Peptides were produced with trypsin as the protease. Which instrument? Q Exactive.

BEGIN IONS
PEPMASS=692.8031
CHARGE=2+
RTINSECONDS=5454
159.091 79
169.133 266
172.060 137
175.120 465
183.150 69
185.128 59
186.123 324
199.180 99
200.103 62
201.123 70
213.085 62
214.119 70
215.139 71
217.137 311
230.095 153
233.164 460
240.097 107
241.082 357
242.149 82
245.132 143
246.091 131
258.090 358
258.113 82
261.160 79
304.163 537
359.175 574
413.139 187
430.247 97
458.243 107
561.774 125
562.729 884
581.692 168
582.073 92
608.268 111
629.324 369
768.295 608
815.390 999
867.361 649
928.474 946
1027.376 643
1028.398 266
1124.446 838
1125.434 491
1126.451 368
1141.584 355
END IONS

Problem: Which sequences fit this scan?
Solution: FLPC(+57.02)VC(+57.02)C(+57.02)C(+57.02)LR (0.99)

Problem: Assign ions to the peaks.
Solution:
175.120,y1
233.164,a2
261.160,b2
562.729,y8++
608.268,y4
768.295,y5
867.361,y6
1027.376,y7
1124.446,y8
Probably mixed in: IMNVIGEPIDER, 2+, precursor 693.36. Ions: b2 245.132, y2 304.163, b3 359.175, b4 458.243, y5 629.324, y7 815.390, y8 928.474, y10 1141.584